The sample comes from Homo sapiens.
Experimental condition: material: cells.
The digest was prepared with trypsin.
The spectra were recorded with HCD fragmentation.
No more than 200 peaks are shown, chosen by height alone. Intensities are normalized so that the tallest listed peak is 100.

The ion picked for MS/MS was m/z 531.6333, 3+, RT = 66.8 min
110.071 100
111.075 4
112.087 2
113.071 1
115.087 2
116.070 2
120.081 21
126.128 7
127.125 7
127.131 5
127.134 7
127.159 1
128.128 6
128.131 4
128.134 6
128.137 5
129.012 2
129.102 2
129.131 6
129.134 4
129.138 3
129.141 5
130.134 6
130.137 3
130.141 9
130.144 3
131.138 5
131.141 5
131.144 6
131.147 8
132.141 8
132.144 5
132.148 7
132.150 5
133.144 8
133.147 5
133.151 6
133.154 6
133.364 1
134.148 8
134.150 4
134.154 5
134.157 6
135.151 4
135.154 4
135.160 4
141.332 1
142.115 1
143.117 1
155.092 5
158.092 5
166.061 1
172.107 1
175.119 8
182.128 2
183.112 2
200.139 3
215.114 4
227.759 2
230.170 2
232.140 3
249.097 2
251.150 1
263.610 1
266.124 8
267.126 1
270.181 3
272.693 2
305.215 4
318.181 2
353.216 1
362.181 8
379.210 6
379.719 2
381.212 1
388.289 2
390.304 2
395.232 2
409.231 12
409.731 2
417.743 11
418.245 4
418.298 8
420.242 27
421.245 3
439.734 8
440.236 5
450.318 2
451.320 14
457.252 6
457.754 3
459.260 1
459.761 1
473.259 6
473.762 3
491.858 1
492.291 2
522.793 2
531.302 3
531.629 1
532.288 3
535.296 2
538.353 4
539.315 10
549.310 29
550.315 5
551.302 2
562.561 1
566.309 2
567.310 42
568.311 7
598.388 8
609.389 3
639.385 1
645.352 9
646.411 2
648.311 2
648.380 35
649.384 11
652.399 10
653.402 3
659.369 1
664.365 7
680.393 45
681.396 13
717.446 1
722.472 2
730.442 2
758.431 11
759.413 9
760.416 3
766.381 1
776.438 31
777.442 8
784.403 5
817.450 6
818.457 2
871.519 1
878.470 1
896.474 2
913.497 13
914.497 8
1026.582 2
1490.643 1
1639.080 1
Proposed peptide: (+304.21)-DFIHQVGLFGR
Confidence in the match: 99%
Mods: a TMTpro tag on the N-terminus; Molecular formula: C68[13C]7H114N18[15N]2O18; Monoisotopic mass: 1591.8796 Da; Precursor error: -0.9 ppm; Bond coverage: 10 of 10; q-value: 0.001; Taxon: Homo sapiens; Order not fixed by the main ion series: none
Matched peaks: y1 +R 175.119, y2 +G 232.140, y3 +F 379.210, y4 +L 492.291, y5 +G 549.310, y6 +V 648.380, y7 +Q 776.438, y8 +H 913.497, y8^2+ 457.252, y9 +I 1026.582, b1 +(+304.21)-D 420.242, b2 +F 567.310, b3 +I 680.393, b4 +H 817.450, b4^2+ 409.231, b5^2+ +Q 473.259, b6^2+ +V 522.793, b7^2+ +G 551.302, y1-NH3 158.092, y2-NH3 215.114, y3-NH3 362.181, y7-NH3 759.413, y8-NH3 896.474, a2 539.315, a3 652.399, precursor^3+ 531.629, internal IH 251.150, internal HQ 266.124, internal VGL 270.181, internal GLF 318.181, H immonium 110.071, R-NH3 immonium 112.087, F immonium 120.081, cleaved tag 305.215, reporter ion 126.128, reporter ion 127.125, reporter ion 127.131, reporter ion 127.134, reporter ion 128.128, reporter ion 128.131, reporter ion 128.134, reporter ion 128.137, reporter ion 129.131, reporter ion 129.134, reporter ion 129.138, reporter ion 129.141, reporter ion 130.134, reporter ion 130.137, reporter ion 130.141, reporter ion 130.144, reporter ion 131.138, reporter ion 131.141, reporter ion 131.144, reporter ion 131.147, reporter ion 132.141, reporter ion 132.144, reporter ion 132.148, reporter ion 132.150, reporter ion 133.144, reporter ion 133.147, reporter ion 133.151, reporter ion 133.154, reporter ion 134.148, reporter ion 134.150, reporter ion 134.154, reporter ion 134.157, reporter ion 135.151, reporter ion 135.154, reporter ion 135.160, H immonium isotope 111.075, internal HQ isotope 267.126, b4^2+ isotope 409.731, b1 isotope 421.245, y8^2+ isotope 457.754, b5^2+ isotope 473.762, y5 isotope 550.315, b2 isotope 568.311, y6 isotope 649.384, a3 isotope 653.402, b3 isotope 681.396, y7-NH3 isotope 760.416, y7 isotope 777.442, b4 isotope 818.457, y8 isotope 914.497